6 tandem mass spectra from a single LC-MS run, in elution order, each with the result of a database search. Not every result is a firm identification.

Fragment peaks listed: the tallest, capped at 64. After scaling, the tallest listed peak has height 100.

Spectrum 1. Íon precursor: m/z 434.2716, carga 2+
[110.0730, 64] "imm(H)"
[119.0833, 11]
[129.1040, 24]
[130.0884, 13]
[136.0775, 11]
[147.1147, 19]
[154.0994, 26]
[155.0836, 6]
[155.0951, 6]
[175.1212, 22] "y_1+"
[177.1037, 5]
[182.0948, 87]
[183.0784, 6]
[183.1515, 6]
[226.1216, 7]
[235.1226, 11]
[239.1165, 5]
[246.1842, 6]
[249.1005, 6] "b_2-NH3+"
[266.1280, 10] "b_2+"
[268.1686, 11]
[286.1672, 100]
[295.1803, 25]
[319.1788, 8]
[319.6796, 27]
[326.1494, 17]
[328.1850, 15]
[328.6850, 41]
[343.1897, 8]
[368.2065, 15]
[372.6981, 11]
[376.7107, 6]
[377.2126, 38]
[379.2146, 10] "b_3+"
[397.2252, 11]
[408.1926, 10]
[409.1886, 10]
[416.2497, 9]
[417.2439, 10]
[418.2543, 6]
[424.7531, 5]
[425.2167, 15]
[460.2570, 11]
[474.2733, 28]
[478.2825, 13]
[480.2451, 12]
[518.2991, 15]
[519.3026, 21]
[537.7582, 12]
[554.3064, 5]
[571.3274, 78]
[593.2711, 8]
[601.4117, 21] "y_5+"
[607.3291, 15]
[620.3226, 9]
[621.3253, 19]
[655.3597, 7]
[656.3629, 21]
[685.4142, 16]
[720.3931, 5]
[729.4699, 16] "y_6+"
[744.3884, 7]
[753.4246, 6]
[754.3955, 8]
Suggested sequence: HQLIVTR via the M+1 peak
P(correct): 0.35

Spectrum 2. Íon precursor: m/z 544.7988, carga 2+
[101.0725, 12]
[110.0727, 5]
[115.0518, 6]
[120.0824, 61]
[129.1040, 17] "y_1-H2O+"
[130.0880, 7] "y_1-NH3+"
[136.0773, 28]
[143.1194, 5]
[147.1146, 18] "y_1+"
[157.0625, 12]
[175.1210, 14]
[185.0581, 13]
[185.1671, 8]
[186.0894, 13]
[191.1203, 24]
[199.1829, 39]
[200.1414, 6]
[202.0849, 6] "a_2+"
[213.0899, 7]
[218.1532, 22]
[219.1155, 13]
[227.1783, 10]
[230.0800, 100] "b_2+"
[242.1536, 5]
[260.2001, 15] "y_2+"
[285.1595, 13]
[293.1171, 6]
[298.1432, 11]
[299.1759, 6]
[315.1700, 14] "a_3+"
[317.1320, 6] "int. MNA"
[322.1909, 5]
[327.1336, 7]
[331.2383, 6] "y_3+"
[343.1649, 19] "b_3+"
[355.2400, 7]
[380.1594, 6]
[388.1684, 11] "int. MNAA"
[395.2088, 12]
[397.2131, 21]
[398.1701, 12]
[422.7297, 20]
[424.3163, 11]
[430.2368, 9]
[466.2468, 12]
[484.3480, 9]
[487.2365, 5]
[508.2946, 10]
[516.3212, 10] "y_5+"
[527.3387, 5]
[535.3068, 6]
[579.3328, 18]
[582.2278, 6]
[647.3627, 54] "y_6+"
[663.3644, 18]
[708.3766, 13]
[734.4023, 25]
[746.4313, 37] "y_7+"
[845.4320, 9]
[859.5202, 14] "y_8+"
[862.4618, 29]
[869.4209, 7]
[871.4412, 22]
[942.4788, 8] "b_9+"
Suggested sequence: NN[+0.9840]LVMNAAIK
P(correct): 0.70
Other possibilities: N[+0.9840]NLVMNAAIK, 0.30
The site of the modification is ambiguous.

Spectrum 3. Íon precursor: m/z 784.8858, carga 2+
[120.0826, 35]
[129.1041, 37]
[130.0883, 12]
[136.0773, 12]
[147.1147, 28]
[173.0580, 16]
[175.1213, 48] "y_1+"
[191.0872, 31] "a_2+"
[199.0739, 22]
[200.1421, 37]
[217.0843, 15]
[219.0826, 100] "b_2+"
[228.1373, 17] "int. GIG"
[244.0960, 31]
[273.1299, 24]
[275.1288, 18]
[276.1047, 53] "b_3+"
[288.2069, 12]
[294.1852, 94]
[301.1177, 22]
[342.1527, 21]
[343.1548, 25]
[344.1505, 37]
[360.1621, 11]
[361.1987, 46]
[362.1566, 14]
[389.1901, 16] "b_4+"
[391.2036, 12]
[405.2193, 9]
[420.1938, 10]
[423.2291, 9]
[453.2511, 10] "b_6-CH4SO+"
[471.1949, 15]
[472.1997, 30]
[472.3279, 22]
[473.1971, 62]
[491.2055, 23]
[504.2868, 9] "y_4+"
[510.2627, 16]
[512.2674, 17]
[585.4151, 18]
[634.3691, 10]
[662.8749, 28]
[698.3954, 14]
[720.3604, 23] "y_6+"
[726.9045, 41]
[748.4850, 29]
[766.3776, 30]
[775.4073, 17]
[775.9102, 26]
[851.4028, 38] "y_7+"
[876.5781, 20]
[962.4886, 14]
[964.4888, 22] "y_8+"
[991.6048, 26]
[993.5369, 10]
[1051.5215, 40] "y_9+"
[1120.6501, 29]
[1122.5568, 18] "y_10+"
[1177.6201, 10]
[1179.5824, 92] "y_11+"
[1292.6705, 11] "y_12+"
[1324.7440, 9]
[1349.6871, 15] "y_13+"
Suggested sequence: M[+15.9949]AGIGASIMSEISER via the M+1 peak
P(correct): 0.99
Matched intensity: 33%; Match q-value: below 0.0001; Order not fixed by the main ion series: M1-A2, S10-E11, I12-E14

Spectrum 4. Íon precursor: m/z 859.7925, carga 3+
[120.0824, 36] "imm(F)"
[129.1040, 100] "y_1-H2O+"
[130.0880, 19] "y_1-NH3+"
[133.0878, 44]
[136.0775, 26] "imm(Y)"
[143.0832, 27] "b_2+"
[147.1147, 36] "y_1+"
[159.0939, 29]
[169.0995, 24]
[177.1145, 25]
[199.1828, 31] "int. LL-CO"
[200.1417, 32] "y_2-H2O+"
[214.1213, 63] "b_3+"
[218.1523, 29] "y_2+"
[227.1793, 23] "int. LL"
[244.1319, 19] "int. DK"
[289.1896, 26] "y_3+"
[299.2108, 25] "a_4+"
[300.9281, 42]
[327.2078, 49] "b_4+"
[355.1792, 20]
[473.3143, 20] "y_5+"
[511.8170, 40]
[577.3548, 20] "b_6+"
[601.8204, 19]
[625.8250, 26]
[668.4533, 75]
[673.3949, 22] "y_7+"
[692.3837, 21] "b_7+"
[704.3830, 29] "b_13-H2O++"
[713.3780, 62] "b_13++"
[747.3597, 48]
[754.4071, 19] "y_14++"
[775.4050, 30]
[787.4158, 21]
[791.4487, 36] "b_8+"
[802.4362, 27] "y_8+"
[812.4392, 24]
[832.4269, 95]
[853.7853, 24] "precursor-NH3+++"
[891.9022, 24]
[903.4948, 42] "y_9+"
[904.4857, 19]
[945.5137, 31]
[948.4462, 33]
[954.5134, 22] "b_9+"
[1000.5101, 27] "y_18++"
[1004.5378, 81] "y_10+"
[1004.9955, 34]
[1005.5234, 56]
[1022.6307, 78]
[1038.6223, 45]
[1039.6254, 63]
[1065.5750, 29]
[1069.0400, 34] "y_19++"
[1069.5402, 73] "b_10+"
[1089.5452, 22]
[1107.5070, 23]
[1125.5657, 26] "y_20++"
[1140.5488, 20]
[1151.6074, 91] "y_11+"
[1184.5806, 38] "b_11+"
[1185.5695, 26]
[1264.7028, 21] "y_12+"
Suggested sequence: AAALLHDVYDDKLFTTEAEALAAK via the M+1 peak
P(correct): 0.99
Matched intensity: 55%; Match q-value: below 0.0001; Order not fixed by the main ion series: A18-E19, A20-L21

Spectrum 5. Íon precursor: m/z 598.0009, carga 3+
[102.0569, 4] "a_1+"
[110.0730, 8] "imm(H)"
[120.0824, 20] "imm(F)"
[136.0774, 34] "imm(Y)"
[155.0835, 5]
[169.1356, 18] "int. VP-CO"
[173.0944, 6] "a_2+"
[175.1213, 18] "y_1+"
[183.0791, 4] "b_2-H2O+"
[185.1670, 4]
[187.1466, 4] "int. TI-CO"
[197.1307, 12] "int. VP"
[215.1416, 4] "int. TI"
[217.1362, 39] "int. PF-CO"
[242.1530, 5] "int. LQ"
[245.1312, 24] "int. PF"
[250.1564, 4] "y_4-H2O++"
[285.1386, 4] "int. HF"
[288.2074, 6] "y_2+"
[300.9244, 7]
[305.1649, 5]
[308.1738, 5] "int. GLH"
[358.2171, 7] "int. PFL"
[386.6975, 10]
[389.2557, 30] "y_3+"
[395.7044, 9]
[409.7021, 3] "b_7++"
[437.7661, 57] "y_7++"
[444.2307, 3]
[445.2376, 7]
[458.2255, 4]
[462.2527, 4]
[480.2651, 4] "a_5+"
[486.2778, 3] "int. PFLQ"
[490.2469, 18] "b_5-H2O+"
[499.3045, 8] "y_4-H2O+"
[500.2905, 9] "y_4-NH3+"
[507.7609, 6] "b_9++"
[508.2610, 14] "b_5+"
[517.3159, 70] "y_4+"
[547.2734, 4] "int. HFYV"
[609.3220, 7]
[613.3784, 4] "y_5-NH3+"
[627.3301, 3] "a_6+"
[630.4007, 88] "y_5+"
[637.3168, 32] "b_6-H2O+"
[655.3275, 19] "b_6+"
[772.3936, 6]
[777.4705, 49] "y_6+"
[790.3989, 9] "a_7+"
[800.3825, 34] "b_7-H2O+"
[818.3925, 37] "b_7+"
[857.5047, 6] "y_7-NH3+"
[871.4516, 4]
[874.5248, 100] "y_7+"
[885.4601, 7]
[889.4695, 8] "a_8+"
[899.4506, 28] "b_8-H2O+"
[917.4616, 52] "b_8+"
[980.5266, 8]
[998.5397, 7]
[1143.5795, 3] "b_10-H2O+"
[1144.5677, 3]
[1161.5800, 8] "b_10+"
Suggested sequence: EAGLHFYVPFLQTIR via the M+1 peak
P(correct): 0.99
Matched intensity: 90%; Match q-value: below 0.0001; Order not fixed by the main ion series: E1-H5

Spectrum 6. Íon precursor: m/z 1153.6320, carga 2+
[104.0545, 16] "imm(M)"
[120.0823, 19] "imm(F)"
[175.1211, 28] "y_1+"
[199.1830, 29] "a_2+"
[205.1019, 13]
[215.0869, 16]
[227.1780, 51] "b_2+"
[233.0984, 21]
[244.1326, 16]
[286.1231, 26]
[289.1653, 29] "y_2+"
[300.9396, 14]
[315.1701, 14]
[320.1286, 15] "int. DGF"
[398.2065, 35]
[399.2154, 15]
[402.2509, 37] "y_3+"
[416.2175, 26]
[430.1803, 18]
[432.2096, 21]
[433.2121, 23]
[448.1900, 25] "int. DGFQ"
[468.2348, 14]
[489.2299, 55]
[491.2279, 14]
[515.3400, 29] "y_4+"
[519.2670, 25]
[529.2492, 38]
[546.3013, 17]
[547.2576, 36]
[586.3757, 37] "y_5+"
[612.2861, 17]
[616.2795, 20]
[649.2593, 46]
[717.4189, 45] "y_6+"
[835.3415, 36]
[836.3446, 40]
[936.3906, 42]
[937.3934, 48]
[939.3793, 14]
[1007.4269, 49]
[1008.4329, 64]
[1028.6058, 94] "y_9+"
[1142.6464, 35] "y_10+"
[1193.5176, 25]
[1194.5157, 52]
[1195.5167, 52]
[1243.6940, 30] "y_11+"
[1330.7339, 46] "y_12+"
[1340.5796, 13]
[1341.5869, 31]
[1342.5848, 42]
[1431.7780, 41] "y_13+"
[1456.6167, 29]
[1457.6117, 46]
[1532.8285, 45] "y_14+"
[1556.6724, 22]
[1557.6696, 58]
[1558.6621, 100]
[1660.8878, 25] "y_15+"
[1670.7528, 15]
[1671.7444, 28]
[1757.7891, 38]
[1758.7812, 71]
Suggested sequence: LLVDGFQTTSTNPTLMALLNR via the M+1 peak
P(correct): 0.99
Matched intensity: 32%; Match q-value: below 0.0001; Order not fixed by the main ion series: V3-F6, P13-L15

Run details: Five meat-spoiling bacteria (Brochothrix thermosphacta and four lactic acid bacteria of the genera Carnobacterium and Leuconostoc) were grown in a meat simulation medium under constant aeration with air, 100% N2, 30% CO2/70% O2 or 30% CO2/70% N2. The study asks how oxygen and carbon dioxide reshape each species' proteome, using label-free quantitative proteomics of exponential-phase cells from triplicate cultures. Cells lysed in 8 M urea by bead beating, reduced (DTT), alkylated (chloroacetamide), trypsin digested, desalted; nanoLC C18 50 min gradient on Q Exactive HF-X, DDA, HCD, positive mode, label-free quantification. The sample: material: bacterial cells; medium: meat simulation medium; time: exponential growth phase. Enzyme: trypsin. How were the spectra acquired? On Q Exactive HF-X, using HCD.